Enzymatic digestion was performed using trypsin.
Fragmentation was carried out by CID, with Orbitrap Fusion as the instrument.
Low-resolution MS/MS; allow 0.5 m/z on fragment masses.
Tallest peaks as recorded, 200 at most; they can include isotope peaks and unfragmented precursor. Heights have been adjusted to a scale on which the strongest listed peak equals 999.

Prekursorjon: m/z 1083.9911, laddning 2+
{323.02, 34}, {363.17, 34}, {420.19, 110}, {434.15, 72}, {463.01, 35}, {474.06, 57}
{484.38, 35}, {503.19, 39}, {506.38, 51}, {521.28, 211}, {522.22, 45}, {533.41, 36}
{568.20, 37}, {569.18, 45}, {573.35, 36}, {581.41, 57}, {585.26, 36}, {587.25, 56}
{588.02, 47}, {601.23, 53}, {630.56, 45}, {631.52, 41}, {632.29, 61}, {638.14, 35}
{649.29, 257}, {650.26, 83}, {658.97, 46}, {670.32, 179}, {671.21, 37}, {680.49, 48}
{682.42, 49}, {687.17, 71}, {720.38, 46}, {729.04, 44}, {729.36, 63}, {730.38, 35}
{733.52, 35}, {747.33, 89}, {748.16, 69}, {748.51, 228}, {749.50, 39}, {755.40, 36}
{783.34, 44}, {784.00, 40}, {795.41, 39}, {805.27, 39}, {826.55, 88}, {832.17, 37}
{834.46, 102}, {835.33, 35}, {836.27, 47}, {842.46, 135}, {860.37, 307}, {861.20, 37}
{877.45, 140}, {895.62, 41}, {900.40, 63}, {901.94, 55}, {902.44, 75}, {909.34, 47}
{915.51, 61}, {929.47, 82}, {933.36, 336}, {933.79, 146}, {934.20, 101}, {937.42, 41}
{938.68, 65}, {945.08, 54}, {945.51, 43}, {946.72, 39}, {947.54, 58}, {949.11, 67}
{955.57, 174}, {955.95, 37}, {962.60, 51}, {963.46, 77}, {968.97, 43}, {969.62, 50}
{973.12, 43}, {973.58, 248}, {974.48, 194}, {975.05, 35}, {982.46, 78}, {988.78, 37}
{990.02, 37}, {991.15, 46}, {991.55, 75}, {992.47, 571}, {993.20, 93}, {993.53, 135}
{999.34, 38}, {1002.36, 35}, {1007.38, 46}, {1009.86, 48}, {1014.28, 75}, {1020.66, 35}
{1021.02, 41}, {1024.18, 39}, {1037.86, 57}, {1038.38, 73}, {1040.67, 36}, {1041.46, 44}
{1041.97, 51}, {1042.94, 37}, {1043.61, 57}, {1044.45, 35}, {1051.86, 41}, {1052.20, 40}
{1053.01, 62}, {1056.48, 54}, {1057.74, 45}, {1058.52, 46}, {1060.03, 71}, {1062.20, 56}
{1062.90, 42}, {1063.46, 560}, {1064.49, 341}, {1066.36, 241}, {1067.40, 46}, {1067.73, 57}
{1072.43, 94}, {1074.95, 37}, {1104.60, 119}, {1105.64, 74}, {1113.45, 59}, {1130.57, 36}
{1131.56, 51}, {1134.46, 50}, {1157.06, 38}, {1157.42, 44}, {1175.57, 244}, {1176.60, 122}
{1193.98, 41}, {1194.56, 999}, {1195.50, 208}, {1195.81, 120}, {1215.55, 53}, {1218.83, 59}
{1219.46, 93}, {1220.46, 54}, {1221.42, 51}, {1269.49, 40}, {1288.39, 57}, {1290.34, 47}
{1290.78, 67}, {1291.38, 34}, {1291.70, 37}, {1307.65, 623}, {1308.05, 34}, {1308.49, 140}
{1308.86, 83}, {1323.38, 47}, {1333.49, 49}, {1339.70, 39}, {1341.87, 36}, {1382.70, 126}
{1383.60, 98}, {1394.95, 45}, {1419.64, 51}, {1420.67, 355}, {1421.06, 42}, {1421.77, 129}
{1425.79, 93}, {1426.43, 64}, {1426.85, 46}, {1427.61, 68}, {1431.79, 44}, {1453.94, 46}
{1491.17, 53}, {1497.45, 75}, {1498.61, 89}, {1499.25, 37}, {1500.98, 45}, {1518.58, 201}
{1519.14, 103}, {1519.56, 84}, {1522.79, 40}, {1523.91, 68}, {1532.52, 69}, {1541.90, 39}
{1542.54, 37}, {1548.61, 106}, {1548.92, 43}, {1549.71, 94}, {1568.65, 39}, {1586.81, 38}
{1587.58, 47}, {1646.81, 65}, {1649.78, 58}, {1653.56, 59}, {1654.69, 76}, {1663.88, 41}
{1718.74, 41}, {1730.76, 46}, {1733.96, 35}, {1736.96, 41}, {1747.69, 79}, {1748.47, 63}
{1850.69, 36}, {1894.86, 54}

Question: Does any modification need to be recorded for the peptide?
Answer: Yes: carbamidomethylation on C2.

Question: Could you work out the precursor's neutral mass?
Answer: 2165.968 Da, from (m/z − 1.00728) × 2.

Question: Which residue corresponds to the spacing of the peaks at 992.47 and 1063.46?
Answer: The gap comes to 70.99. The residue that fits is alanine (A), residue mass 71.04.

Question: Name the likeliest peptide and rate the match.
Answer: LC(+57.02)DETGALLMADEVQTGMGR - 99%

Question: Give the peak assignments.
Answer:
y3 363.17
y4 420.19
y5 521.28
y5 isotope 522.22
b5-H2O 601.23
y6-NH3 632.29
y6 649.29
y6 isotope 650.26
b7-H2O 729.36
b7 747.33
y7 748.51
y7 isotope 749.50
b8-H2O 842.46
b8 860.37
b8 isotope 861.20
y8 877.45
a9 945.51
b9-H2O 955.57
b9 973.58
y9 992.47
y10 1063.46
y10 isotope 1064.49
b10 1104.60
b10 isotope 1105.64
b11 1175.57
b11 isotope 1176.60
y11 1194.56
y11 isotope 1195.50
y12 1307.65
b13 1419.64
y13 1420.67
b14 1518.58
b15 1646.81
y16 1649.78
b16-NH3 1730.76